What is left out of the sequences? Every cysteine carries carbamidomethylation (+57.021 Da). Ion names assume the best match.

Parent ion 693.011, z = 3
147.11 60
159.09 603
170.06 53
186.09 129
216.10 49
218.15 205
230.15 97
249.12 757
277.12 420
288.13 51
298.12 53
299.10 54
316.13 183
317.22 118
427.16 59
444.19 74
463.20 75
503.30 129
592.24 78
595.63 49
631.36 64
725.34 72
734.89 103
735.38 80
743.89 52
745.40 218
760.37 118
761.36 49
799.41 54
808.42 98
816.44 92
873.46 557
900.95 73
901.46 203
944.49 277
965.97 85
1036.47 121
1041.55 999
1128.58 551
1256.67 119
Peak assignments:
imm. W: 159.09
y2: 218.15
internal-TK: 230.15
a2: 249.12
b2: 277.12
internal-EW-CO: 288.13
internal-EW-H2O: 298.12
internal-EW: 316.13
y3: 317.22
internal-WEQ: 444.19
b3: 463.20
y4: 503.30
b4: 592.24
y5: 631.36
y6: 745.40
y7-NH3: 799.41
y7: 816.44
y8: 873.46
y16(2+): 900.95
y9: 944.49
b8: 1036.47
y10: 1041.55
y11: 1128.58
y12: 1256.67
Putative IDs:
  FEWEQTKSPAGANQWVAK: 99%
Modifications: none
Formula: C95H137N25O28
Calculated mass: 2076.0065 Da
Matched intensity: 82%
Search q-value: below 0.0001
From protein: Catalase-peroxidase (katG, A0A8S8ZXI8)
Protein positions: 311-328
Species: Sordaria macrospora
Neutral mass: 2076.011 Da
Order not fixed by the main ion series: F1-E2, Q5-T6, A17-K18

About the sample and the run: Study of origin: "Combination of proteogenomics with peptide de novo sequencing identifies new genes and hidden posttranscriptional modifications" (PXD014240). The sample was sourced from Sordaria macrospora. Sample details: strain: R19027 (wild type); genotype: wild type; genome: PRJNA391581; material: mycelium; time: 7 days; medium: BMM liquid medium; method: trypsin digestion, pH 8. Proteolysis was carried out with trypsin.